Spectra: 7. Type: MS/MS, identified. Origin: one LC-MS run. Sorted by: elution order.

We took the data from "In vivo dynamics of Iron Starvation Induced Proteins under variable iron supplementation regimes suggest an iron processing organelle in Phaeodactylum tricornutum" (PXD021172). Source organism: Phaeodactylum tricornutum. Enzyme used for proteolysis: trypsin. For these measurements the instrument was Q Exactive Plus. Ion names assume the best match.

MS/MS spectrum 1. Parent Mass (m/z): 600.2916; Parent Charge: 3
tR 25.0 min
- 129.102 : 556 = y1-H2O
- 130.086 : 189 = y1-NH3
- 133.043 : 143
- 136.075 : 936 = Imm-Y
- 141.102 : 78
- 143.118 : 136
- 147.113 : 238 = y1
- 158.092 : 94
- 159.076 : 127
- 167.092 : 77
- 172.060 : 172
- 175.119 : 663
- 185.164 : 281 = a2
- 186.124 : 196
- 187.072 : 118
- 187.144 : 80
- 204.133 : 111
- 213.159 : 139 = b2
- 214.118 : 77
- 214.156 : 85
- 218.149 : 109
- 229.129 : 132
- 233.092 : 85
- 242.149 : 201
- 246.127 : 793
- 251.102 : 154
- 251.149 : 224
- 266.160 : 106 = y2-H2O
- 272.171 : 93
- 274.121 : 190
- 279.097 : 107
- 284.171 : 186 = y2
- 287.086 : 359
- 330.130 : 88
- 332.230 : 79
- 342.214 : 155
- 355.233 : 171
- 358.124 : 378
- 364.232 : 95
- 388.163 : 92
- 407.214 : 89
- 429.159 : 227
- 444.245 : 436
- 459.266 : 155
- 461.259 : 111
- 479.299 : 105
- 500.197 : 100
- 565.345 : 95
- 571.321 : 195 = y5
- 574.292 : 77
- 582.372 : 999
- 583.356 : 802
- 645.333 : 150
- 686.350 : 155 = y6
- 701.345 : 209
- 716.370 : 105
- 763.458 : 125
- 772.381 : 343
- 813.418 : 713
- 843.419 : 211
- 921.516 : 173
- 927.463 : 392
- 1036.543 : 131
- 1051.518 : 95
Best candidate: VLLHYEDNEDSSLHK
Assignment confidence: fairly high
Could also be: n/a
Modified residues: none
Molecular formula: C78H119N21O28
Precursor error: -0.2 ppm
Bond coverage: 5 of 14
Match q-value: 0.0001
Protein: CHORD domain-containing protein (PTTT1_LOCUS38897, A0A8J9TTU7)

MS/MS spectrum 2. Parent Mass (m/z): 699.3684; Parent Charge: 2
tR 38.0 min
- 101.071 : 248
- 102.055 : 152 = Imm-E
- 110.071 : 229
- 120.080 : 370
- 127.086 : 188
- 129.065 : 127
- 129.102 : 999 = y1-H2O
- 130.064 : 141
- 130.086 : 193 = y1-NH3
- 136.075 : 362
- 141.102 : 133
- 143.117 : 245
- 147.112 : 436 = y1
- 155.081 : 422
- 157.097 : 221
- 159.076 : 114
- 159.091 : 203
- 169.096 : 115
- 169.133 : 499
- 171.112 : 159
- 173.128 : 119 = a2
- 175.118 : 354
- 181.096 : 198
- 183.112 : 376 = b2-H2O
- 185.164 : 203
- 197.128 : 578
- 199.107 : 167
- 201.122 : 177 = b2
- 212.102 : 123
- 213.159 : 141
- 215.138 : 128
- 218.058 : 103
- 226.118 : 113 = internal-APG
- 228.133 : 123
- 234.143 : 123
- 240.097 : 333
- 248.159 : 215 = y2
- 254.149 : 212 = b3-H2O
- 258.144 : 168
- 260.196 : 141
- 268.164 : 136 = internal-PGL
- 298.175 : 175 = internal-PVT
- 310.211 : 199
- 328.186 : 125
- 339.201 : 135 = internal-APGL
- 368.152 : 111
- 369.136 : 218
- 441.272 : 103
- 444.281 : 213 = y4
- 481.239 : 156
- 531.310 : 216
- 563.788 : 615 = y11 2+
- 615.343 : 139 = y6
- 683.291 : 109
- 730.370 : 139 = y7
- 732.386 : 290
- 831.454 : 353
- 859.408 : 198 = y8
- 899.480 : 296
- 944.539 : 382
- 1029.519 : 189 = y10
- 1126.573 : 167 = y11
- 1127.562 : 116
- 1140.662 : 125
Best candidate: LSAPGLEDGNPVTK
Assignment confidence: high
Could also be: n/a
Modified residues: none
Molecular formula: C60H100N16O22
Precursor error: +1.7 ppm
Bond coverage: 9 of 13
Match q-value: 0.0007
Protein: Uncharacterized protein (PTTT1_LOCUS45953, A0A8J9SV96)

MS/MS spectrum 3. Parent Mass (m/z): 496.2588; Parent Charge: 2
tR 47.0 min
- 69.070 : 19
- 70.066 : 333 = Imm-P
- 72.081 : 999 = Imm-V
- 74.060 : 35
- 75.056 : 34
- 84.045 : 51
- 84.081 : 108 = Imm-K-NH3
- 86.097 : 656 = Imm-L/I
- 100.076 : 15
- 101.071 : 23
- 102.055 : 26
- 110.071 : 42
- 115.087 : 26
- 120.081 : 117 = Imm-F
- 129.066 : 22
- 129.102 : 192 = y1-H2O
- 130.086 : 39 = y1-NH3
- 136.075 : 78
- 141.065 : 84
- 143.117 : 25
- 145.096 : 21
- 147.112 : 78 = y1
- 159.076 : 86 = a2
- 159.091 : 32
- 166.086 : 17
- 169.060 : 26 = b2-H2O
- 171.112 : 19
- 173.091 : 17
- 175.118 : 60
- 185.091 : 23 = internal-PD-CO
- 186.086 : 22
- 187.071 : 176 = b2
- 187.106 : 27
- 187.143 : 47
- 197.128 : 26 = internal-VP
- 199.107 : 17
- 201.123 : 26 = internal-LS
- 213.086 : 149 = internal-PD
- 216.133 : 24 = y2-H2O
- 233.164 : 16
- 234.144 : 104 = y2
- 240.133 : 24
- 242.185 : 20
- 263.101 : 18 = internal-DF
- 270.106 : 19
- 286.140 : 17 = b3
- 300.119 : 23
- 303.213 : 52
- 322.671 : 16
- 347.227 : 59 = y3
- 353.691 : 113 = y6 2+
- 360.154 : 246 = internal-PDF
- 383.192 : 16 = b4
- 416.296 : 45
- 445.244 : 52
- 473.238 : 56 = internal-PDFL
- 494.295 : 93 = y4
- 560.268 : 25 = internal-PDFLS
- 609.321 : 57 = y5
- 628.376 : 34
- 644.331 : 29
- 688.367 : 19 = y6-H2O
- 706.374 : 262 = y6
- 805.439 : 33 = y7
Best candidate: ADVPDFLSK
Assignment confidence: high
Could also be: n/a
Modified residues: none
Molecular formula: C45H70N10O15
Precursor error: +0.8 ppm
Bond coverage: 7 of 8
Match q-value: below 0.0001
Protein: Cell division protein FtsZ (PTTT1_LOCUS50652, A0A8J9TYS6)

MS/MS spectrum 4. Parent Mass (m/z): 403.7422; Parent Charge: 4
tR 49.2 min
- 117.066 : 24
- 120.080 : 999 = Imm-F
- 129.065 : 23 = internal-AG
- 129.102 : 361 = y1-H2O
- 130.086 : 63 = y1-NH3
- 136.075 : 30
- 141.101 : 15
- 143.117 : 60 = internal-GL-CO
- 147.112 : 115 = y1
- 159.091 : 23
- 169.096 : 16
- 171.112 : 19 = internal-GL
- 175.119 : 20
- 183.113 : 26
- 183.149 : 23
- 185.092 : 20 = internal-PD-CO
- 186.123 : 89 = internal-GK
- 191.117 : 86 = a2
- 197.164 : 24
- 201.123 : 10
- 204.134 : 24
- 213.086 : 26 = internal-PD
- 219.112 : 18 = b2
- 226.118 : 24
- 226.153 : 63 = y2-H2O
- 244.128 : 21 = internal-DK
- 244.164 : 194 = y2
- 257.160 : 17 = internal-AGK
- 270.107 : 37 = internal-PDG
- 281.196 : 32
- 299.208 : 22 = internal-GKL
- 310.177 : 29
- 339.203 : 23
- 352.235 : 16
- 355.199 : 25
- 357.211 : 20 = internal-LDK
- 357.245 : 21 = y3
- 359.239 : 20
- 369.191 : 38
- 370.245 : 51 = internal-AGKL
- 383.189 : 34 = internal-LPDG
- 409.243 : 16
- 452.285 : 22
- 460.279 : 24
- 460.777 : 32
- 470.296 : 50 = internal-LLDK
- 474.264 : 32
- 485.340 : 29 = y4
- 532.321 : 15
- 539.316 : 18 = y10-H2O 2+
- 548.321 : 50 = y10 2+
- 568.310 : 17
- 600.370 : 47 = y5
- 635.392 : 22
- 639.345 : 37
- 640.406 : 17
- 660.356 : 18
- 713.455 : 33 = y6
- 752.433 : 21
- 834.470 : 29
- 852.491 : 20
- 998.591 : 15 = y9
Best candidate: FAGKLPDGLLDKLPK
Assignment confidence: high
Could also be: n/a
Modified residues: none
Molecular formula: C76H126N18O20
Precursor error: +0.1 ppm
Bond coverage: 9 of 14
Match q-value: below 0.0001
Protein: transketolase (PHATRDRAFT_29260, B7G5R3)

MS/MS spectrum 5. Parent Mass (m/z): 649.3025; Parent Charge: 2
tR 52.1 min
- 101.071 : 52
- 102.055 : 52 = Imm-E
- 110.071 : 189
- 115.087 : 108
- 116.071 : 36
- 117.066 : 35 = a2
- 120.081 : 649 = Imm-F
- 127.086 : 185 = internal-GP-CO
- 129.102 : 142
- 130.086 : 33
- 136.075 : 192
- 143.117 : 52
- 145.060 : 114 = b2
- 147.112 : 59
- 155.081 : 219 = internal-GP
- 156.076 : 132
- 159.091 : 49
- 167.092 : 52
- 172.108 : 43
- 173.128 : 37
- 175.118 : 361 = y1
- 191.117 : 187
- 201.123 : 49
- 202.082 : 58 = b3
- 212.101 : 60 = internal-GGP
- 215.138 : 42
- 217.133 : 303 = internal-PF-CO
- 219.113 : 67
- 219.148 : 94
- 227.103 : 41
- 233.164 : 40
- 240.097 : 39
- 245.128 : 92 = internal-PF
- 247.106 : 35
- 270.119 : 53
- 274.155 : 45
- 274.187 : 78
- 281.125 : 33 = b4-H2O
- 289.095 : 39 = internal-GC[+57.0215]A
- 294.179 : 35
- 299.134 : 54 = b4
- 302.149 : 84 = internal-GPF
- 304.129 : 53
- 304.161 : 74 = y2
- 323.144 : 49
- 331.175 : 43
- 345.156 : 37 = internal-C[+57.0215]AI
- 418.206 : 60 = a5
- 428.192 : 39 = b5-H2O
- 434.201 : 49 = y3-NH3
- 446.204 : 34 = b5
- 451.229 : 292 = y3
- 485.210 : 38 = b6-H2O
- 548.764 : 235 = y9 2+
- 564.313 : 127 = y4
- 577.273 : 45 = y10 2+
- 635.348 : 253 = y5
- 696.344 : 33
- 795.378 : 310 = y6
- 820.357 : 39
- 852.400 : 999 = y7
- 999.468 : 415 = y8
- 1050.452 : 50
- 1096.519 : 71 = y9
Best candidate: SGGPFGC[+57.0215]AIFER
Assignment confidence: high
Could also be: n/a
Modified residues: carbamidomethylation on C7
Molecular formula: C57H84N16O17S
Precursor error: -1.3 ppm
Bond coverage: 10 of 11
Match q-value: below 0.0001
Protein: CMP/dCMP-type deaminase domain-containing protein (PTTT1_LOCUS38889, A0A8J9TIN6)

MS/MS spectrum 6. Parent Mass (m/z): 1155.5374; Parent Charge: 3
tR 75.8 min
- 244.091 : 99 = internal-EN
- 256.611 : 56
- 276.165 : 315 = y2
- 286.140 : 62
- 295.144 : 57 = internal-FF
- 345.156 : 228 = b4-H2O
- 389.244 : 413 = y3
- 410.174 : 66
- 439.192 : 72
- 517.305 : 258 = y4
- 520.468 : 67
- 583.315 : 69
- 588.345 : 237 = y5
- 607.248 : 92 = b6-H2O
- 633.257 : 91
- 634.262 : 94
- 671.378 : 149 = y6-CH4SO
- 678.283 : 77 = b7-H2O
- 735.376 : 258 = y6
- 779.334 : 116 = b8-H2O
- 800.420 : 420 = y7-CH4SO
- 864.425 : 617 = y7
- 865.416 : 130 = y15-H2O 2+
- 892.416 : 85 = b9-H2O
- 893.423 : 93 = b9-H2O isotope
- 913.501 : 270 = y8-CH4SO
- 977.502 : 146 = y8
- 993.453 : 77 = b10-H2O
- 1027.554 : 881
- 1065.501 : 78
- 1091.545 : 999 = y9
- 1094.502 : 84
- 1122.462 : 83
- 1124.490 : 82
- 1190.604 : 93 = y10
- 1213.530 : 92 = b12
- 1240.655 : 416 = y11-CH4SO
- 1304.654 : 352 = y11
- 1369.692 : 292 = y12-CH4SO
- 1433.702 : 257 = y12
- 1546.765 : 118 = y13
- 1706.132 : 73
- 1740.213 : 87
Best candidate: GASFFDATLTDSNFENSNLENVNLEM[+15.9949]AQLTR
Assignment confidence: fairly high
Could also be: n/a
Modified residues: oxidation on M26
Molecular formula: C147H226N40O55S
Precursor error: +1.9 ppm
Bond coverage: 13 of 30
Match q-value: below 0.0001
Protein: Pentapeptide repeat-containing protein (PTTT1_LOCUS51470, A0A8J9XCS5)

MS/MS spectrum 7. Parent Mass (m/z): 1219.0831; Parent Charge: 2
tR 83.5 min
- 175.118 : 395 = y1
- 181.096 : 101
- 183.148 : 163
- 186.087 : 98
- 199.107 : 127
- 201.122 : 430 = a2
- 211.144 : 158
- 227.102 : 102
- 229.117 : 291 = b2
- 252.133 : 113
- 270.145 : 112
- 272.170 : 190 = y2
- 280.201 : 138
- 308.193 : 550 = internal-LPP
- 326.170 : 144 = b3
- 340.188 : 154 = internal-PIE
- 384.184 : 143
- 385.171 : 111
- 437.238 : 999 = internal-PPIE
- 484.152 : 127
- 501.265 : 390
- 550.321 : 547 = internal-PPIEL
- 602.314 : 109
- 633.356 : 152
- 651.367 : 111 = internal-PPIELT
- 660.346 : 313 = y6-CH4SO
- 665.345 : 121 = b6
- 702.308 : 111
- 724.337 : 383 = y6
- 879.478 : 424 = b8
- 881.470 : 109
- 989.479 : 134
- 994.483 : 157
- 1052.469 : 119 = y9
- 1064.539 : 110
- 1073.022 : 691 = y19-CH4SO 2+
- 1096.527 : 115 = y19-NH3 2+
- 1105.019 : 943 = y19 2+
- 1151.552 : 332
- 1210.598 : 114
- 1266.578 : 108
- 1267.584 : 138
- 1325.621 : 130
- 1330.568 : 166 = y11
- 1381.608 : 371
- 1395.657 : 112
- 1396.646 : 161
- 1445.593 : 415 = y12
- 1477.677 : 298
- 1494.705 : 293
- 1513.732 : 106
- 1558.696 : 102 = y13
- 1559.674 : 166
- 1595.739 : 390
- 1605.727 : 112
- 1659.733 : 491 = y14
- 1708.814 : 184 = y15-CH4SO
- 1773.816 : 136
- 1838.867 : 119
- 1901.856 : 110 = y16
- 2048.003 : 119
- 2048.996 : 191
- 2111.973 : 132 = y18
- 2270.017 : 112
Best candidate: DLPPIELTLDDYNVDFTGM[+15.9949]PR
Assignment confidence: high
Could also be: n/a
Modified residues: oxidation on M19
Molecular formula: C108H165N25O37S
Precursor error: -0.1 ppm
Bond coverage: 12 of 20
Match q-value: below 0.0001
Protein: Uncharacterized protein (PTTT1_LOCUS16745, A0A8J9SJL1)